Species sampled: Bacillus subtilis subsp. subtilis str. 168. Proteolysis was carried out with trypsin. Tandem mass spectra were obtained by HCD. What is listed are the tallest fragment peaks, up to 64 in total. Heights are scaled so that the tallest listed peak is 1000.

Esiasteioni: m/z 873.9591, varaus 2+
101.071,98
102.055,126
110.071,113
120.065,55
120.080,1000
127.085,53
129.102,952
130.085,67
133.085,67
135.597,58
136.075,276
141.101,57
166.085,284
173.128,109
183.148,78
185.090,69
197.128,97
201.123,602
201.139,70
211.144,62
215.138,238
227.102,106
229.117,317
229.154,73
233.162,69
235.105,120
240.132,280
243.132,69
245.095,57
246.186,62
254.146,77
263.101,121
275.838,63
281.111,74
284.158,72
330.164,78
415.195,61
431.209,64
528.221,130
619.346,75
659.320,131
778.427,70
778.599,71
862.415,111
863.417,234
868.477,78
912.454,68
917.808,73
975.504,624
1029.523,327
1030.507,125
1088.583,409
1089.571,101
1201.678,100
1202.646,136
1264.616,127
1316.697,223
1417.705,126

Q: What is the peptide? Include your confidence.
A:
1. DLTTDLIINERIETT - 99%

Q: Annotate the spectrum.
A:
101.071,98 none
102.055,126 y_1-H2O
110.071,113 none
120.065,55 y_1
120.080,1000 none
127.085,53 none
129.102,952 none
130.085,67 none
133.085,67 none
135.597,58 none
136.075,276 none
141.101,57 none
166.085,284 none
173.128,109 none
183.148,78 none
185.090,69 none
197.128,97 none
201.123,602 a_2
201.139,70 none
211.144,62 none
215.138,238 none
227.102,106 none
229.117,317 b_2
229.154,73 none
233.162,69 none
235.105,120 none
240.132,280 none
243.132,69 none
245.095,57 none
246.186,62 none
254.146,77 none
263.101,121 none
275.838,63 none
281.111,74 none
284.158,72 none
330.164,78 b_3
415.195,61 none
431.209,64 b_4
528.221,130 b_5-H2O
619.346,75 none
659.320,131 b_6
778.427,70 none
778.599,71 none
862.415,111 y_7
863.417,234 none
868.477,78 none
912.454,68 none
917.808,73 none
975.504,624 y_8
1029.523,327 none
1030.507,125 none
1088.583,409 y_9
1089.571,101 none
1201.678,100 y_10
1202.646,136 none
1264.616,127 none
1316.697,223 y_11
1417.705,126 none